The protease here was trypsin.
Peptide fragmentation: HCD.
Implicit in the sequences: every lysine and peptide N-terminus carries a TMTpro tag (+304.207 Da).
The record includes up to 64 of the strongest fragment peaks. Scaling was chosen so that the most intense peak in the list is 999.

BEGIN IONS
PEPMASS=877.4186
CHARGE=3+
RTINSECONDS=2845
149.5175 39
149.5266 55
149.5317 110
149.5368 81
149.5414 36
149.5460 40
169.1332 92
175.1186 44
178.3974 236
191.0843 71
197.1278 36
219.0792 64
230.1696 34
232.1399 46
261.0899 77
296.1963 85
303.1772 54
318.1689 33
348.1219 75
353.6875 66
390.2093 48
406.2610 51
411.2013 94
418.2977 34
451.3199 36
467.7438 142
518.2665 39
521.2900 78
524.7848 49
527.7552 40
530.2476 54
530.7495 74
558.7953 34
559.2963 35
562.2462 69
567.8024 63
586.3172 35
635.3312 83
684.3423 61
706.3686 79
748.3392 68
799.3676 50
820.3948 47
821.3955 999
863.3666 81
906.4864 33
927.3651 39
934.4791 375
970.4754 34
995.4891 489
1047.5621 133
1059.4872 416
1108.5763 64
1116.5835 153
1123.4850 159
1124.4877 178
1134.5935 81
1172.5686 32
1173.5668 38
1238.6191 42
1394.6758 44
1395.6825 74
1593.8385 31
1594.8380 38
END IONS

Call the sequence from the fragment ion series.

Converting the precursor at m/z 877.4186 (3+) to neutral mass gives 2629.234 Da.

We read the y series from the C-terminus, starting from water plus a proton (19.018):
y1 175.1186: +156.1008 = R
y2 232.1399: +57.0213 = G
y3 303.1772: +71.0373 = A
y4 390.2093: +87.0321 = S
y5 518.2665: +128.0572 = Q
y? 927.3651: +409.0986 = a gap that this step does not resolve
y? 1123.4850: +196.1199 = a gap that may be P + V (this step gives no order)
From the final y ion to the full peptide (MH+): 1506.76 = a gap that this step does not resolve

b ions read from the N-terminal end; the starting point is a proton (1.007):
b1 406.2610: +405.2537 = T with the terminal +304.21
b2 521.2900: +115.0290 = D
b3 635.3312: +114.0412 = N
b4 706.3686: +71.0374 = A
b5 821.3955: +115.0269 = D
b6 934.4791: +113.0836 = L/I
b7 1047.5621: +113.0830 = L/I
b8 1134.5935: +87.0314 = S
b10 1394.6758: +260.0823 = a gap that may be E + M (this step gives no order)

Joining the ladders at b 1394.6758 and y 1123.4850: 113.09 = L/I

Combined: TDNADLLS[260.0823 Da]L[196.1199 Da][409.0986 Da]QSAGR. These steps give only the mass of each gap. Read L as L or I.

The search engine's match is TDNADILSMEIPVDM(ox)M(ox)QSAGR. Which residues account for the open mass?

The gap of 260.0823 is ME, calculated 260.083.
The gap of 196.1199 is PV, calculated 196.121.
The gap of 409.0986 is DM(ox)M(ox), calculated 409.098.
Total: 2629.236 Da calculated, 2629.234 Da from the precursor.

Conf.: firm, 99%
Identified fragments:
169.1332	int. PV-CO
175.1186	y1
191.0843	int. SM-CO
197.1278	int. PV
219.0792	int. SM
232.1399	y2
261.0899	int. ME
303.1772	y3
348.1219	int. SME
390.2093	y4
406.2610	b1
518.2665	y5
521.2900	b2
530.2476	y10-CH4SO 2+
562.2462	y10 2+
635.3312	b3
706.3686	b4
748.3392	y7-CH4SO
821.3955	b5
863.3666	y8-CH4SO
906.4864	a6
927.3651	y8
934.4791	b6
1047.5621	b7
1059.4872	y10-CH4SO
1116.5835	b8-H2O
1123.4850	y10
1124.4877	y10 M+1
1134.5935	b8
1172.5686	y11-CH4SO
1173.5668	y11-CH4SO M+1
1394.6758	b10
1395.6825	b10 M+1